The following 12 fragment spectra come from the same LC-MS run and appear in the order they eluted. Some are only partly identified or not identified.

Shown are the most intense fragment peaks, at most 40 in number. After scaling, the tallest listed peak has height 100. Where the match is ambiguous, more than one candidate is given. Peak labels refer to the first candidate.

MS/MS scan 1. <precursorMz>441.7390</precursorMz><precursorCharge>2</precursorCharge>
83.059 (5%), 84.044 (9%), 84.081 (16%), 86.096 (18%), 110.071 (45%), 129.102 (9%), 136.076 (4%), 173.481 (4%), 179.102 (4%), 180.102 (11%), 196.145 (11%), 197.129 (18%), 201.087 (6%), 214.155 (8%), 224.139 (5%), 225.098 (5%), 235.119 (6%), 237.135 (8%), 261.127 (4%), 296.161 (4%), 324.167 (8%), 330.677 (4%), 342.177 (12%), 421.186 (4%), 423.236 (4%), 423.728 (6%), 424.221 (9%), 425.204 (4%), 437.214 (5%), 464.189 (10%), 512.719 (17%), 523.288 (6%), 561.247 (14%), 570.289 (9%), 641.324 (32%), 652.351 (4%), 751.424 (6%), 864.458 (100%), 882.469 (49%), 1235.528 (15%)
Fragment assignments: y3 at 342.177, y5 at 570.289, y6 at 641.324, y3-H2O at 324.167, y4-H2O at 423.236, b2-H2O at 224.139, b3-NH3 at 296.161, b4-H2O at 424.221, b4-NH3 at 425.204, b5-H2O at 523.288, b6-H2O++ at 330.677, a2 at 214.155, precursor at 882.469, int(AEVH) at 437.214, E-H2O immonium at 84.044, L/I immonium at 86.096, H immonium at 110.071
Peptide call: QLAEVHSV
How sure: probable, 90%
Competing matches: none in contention
Calculated monoisotopic mass: 881.4607 Da
Organism: Homo sapiens

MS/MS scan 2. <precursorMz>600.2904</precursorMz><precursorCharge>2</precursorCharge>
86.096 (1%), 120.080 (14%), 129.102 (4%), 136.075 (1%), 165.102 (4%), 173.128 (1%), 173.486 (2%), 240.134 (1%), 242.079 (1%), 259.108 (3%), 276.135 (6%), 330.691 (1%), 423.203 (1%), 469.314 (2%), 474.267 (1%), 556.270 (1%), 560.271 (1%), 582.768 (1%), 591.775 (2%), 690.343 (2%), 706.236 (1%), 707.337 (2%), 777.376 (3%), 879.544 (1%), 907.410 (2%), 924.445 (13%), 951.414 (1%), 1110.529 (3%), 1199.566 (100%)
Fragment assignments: y4 at 474.267, y6 at 690.343, y7 at 777.376, y8 at 924.445, b2 at 276.135, b3 at 423.203, b9 at 1110.529, y8-NH3 at 907.410, b2-NH3 at 259.108, precursor-NH3++ at 591.775, precursor at 1199.566, F immonium at 120.080
Peptide call: FQFSSEKQQA
How sure: secure, 98%
Competing matches: none in contention
Calculated monoisotopic mass: 1198.5619 Da
Organism: Homo sapiens

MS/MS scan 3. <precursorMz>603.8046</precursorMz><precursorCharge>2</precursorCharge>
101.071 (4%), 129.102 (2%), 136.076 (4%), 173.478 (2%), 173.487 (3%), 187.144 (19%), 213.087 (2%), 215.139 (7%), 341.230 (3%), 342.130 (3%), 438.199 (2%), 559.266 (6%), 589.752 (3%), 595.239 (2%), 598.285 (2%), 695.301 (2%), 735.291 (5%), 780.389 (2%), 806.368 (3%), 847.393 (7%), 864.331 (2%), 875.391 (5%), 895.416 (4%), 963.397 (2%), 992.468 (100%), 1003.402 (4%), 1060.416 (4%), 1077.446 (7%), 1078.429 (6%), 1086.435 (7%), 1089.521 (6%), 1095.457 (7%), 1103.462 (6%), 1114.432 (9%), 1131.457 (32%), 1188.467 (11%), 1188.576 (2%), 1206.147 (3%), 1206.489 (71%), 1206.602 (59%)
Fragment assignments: y6 at 780.389, y7 at 895.416, y8 at 992.468, b2 at 215.139, b9 at 1089.521, a2 at 187.144, precursor at 1206.602, int(PDE) at 342.130, int(PDEKQ) at 598.285, Q immonium at 101.071, Y immonium at 136.076
Peptide call: TLPDEKQNYV
How sure: probable, 85%
Competing matches: none in contention
Calculated monoisotopic mass: 1205.5928 Da
Organism: Homo sapiens

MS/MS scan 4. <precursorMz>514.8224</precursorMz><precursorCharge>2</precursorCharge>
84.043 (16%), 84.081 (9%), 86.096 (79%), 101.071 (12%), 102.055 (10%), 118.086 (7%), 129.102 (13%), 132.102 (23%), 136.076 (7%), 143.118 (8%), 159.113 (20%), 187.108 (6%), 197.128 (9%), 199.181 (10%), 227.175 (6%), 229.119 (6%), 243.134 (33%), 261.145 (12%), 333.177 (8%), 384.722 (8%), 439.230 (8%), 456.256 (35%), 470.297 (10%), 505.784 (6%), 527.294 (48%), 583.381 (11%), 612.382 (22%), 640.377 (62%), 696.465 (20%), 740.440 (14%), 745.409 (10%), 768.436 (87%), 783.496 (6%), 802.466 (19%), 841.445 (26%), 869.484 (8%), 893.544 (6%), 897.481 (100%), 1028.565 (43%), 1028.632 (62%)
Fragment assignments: y1 at 118.086, y3 at 333.177, y7 at 802.466, b2 at 227.175, b4 at 470.297, b5 at 583.381, b6 at 696.465, b7 at 783.496, y2-NH3 at 229.119, b8-H2O at 893.544, a2 at 199.181, precursor at 1028.632, Q-NH3 immonium at 84.043, K-NH3 immonium at 84.081, L/I immonium at 86.096, Q immonium at 101.071
Peptide call: LIKDIISQV
How sure: probable, 95%
Competing matches: none in contention
Calculated monoisotopic mass: 1027.6277 Da
Organism: Homo sapiens
Apparently also in the isolation window: RLADALQEL [z=2] - y1 at 132.102, y2 at 261.145, b4 at 456.256, b5 at 527.294, b6 at 640.377, b7 at 768.436, b8 at 897.481

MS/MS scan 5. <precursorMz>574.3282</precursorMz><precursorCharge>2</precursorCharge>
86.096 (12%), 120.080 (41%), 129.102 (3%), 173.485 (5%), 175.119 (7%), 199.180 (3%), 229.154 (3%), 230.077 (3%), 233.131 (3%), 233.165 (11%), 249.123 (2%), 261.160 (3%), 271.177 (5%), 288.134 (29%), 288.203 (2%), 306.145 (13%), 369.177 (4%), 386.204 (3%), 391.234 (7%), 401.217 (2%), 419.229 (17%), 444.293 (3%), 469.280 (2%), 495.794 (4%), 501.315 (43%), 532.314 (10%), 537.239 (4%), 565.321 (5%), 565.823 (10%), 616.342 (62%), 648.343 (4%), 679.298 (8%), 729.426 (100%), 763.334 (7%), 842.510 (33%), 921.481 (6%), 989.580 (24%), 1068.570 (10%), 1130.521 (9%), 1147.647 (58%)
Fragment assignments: no ion series assigned
Peptide call: no reliable match

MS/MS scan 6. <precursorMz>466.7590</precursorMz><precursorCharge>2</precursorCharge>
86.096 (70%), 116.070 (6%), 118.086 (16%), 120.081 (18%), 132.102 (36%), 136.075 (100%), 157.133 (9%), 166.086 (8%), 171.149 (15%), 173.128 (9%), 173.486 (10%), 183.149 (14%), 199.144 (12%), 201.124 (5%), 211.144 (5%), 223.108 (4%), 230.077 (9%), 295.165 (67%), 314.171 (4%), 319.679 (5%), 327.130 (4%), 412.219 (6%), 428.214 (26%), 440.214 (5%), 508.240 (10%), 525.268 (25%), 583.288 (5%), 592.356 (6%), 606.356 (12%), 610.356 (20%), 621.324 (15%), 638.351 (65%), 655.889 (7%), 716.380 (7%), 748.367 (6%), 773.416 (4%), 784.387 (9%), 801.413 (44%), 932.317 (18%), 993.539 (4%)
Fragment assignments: y1 at 132.102, y2 at 295.165, b2 at 199.144, b3 at 314.171, b4 at 428.214, b5 at 525.268, b6 at 638.351, b7 at 801.413, b5-NH3 at 508.240, b6-NH3 at 621.324, b7-NH3 at 784.387, a2 at 171.149, a6 at 610.356, a7 at 773.416, int(PI-CO) at 183.149, int(PI) at 211.144, int(DN) at 230.077, int(DNP) at 327.130, int(DNPI) at 440.214, L/I immonium at 86.096, Y immonium at 136.075
Peptide call: VVDNPIYL
How sure: probable, 90%
Competing matches: none in contention
Calculated monoisotopic mass: 931.5015 Da
Organism: Homo sapiens

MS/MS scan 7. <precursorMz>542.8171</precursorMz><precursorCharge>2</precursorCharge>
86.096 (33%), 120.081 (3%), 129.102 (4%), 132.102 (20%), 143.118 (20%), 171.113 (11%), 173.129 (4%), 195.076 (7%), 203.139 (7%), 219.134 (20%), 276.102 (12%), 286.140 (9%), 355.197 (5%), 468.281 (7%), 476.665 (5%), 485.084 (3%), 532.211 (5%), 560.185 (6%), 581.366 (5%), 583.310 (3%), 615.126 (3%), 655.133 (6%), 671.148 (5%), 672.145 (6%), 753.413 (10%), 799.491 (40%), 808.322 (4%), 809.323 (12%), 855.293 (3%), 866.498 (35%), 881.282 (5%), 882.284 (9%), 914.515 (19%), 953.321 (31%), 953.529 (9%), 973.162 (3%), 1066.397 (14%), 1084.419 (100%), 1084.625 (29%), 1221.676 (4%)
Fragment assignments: y1 at 132.102, y2 at 219.134, y7 at 799.491, y8 at 914.515, b2 at 171.113, b3 at 286.140, b7 at 753.413, b8 at 866.498, b9 at 953.529, a2 at 143.118, precursor at 1084.625, int(PEK) at 355.197, int(PEKL) at 468.281, int(PEKLI) at 581.366, L/I immonium at 86.096
Peptide call: GLDPEKLISL
How sure: probable, 95%
Competing matches: none in contention
Calculated monoisotopic mass: 1083.6176 Da
Organism: Homo sapiens

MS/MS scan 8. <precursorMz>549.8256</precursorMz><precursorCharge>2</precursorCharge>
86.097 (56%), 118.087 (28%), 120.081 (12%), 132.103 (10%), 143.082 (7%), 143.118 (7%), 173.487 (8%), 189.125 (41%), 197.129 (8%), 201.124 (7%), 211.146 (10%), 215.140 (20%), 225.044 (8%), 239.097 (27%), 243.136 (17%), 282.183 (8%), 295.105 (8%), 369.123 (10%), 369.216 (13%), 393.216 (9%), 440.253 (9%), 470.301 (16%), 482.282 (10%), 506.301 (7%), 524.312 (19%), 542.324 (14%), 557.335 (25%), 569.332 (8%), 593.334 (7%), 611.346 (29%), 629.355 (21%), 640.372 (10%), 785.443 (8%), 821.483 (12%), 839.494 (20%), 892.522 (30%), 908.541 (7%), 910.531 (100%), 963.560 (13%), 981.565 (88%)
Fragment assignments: no ion series assigned
Peptide call: no confident match

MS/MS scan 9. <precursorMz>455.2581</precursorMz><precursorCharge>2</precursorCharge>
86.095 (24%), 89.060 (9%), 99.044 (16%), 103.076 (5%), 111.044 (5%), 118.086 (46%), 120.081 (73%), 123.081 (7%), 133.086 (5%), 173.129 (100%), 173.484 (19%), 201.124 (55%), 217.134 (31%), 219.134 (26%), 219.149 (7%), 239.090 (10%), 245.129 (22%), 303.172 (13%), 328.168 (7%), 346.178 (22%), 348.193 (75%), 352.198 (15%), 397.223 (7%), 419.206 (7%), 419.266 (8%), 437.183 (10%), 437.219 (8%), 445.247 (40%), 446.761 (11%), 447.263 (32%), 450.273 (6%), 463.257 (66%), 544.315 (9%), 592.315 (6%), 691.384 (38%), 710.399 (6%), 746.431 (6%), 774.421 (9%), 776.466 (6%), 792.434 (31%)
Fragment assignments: y1 at 118.086, y2 at 219.134, y4 at 463.257, b2 at 201.124, b3 at 348.193, b4 at 447.263, b5 at 544.315, b6 at 691.384, b7 at 792.434, y4-H2O at 445.247, b7-H2O at 774.421, a2 at 173.129, a4 at 419.266, int(PF-CO) at 217.134, int(PF) at 245.129, int(PFT-H2O) at 328.168, int(PFT) at 346.178, L/I immonium at 86.095, F immonium at 120.081
Peptide call: SLFVPFTV
How sure: probable, 95%
Competing matches: none in contention
Calculated monoisotopic mass: 908.5008 Da
Organism: Homo sapiens

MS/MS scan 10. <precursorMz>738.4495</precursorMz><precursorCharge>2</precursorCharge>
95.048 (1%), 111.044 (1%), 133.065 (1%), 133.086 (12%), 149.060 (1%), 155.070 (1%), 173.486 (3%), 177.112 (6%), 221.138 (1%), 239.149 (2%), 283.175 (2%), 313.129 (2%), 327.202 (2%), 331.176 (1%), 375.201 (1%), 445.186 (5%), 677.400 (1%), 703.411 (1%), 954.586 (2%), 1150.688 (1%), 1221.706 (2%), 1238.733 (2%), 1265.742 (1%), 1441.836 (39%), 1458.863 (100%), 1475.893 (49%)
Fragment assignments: no ion series assigned
Peptide call: unidentified

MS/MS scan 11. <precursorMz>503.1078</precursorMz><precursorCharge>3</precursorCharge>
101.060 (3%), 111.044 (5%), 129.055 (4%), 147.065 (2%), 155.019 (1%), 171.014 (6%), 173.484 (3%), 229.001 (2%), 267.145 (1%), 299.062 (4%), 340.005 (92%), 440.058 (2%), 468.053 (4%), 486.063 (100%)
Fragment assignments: no ion series assigned
Peptide call: no confident match

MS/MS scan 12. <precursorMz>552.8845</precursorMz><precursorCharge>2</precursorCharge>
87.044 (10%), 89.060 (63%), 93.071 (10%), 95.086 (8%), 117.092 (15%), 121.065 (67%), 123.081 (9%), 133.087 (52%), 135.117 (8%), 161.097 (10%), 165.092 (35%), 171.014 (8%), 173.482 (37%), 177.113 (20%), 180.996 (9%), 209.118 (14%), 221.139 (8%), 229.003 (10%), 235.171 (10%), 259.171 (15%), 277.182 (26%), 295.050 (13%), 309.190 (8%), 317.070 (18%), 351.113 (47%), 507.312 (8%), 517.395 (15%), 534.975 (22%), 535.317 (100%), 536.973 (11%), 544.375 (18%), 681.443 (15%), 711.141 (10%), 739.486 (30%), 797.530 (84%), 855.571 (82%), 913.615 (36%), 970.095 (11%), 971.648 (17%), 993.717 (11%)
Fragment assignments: no ion series assigned
Peptide call: no confident match

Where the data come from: The sample originates from Homo sapiens. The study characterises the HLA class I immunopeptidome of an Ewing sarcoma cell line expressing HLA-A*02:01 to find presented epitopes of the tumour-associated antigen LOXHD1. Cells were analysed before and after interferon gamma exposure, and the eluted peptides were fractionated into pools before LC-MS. Conditions of this sample: run type: fraction series; strain: SK-N-MC expressing HLA-A*02:01; material: cells; health: Ewing sarcoma; treatment: untreated; extract: HLA class I peptides (bb7.2 immunoprecipitation); fraction: 3. These peptides were analyzed without prior protease digestion. Data were collected on Orbitrap Fusion.